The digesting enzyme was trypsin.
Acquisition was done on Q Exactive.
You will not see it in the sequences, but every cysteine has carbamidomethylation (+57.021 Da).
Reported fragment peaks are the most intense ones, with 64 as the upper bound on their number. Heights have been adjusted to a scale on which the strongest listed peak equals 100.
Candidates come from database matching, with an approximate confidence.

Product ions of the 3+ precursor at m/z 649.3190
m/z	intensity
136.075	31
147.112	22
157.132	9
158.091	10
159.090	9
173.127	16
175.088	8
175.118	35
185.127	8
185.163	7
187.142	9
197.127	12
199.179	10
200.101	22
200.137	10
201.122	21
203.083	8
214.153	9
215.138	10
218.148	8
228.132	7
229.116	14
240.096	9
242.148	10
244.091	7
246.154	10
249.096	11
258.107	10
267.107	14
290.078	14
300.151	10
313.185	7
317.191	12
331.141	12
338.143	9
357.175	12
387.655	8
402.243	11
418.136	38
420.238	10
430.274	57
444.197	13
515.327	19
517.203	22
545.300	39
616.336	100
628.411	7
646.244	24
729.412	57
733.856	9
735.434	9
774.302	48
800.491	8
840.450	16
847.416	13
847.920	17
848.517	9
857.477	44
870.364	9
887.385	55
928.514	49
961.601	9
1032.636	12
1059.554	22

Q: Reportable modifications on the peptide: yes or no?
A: Modifications to report: none.

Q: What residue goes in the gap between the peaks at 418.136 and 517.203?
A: Delta = 99.067; match: valine (V) (residue mass 99.068).

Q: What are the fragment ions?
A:
m/z 175.118: y1+ +R
m/z 246.154: y2+ +A
m/z 317.191: y3+ +A
m/z 430.274: y4+ +L
m/z 545.300: y5+ +D
m/z 616.336: y6+ +A
m/z 857.477: y8+ +QL
m/z 928.514: y9+ +A
m/z 1059.554: y10+ +M
m/z 290.078: b2+ +CE
m/z 418.136: b3+ +Q
m/z 517.203: b4+ +V
m/z 646.244: b5+ +E
m/z 774.302: b6+ +Q
m/z 887.385: b7+ +L
m/z 158.091: y1-NH3+
m/z 840.450: y8-NH3+
m/z 420.238: y8-H2O++
m/z 870.364: b7-NH3+
m/z 157.132: internal LA-CO
m/z 175.088: internal MA-CO
m/z 185.127: internal LA
m/z 200.101: internal AQ
m/z 200.137: internal QV-CO
m/z 201.122: internal VE-CO
m/z 203.083: internal MA
m/z 214.153: internal QL-CO
m/z 228.132: internal QV
m/z 229.116: internal VE
m/z 240.096: internal EQ-H2O
m/z 242.148: internal QL
m/z 258.107: internal EQ
m/z 300.151: internal LAD
m/z 313.185: internal AQL
m/z 331.141: internal MAQ
m/z 357.175: internal EQV

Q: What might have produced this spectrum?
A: CEQVEQLMAQLADLAAR (99%)

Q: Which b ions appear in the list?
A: b2, b3, b4, b5, b6 and b7.

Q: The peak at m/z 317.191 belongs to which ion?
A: At m/z 317.191: y3+, corresponding to the last 3 residues (AAR), charge 1+.